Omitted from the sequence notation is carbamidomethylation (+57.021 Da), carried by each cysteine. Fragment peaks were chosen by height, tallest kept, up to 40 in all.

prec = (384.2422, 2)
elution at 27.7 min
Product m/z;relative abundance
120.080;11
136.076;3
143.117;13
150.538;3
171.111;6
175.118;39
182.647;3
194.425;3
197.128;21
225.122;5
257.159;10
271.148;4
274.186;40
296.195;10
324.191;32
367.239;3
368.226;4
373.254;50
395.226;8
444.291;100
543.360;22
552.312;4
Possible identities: {"[Glu->pyro-Glu]-ELVAVVR": "75%"}
Neutral mass: 766.470 Da
Assignments: int VA-CO 143.117; int VA 171.111; y1 175.118; a2 197.128; b2 225.122; y2-NH3 257.159; y2 274.186; a3 296.195; b3 324.191; y3 373.254; b4 395.226; y4 444.291; y5 543.360

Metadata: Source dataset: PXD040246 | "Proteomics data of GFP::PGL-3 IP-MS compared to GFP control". Sampled organism(s): Caenorhabditis elegans. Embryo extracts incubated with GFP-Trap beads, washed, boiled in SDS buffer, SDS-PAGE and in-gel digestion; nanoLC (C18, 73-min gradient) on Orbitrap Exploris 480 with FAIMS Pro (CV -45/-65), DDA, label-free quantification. Conditions of this sample: material: embryos; treatment: heat stress (26 °C); extract: GFP-Trap immunoprecipitation. Protein digestion was performed with trypsin. Instrument: Orbitrap Exploris 480; fragmentation: HCD.